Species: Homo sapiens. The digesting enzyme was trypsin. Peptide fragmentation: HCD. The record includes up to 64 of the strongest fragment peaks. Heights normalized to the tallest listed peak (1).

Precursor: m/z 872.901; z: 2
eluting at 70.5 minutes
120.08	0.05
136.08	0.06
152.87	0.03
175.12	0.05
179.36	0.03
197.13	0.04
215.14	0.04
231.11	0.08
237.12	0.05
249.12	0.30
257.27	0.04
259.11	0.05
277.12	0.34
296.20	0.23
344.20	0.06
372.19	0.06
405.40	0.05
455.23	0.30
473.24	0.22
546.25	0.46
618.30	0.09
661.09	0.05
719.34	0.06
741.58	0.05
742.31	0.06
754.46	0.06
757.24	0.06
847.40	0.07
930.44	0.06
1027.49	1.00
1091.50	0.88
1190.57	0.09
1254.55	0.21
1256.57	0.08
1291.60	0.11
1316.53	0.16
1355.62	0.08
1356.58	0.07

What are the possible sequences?
EFLTYPM(ox)QTEWQR
Confidence: confident

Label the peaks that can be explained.
immonium F (120.08), immonium Y (136.08), y1 (175.12), int. LT-H2O (197.13), int. LT (215.14), a2 (249.12), b2-H2O (259.11), b2 (277.12), b3-H2O (372.19), b4-H2O (473.24), y8++ (546.25), y4 (618.30), y5 (719.34), y6 (847.40), y7-CH4SO (930.44), y8-CH4SO (1027.49), y8 (1091.50), y9 (1254.55), y10-CH4SO (1291.60), y10 (1355.62)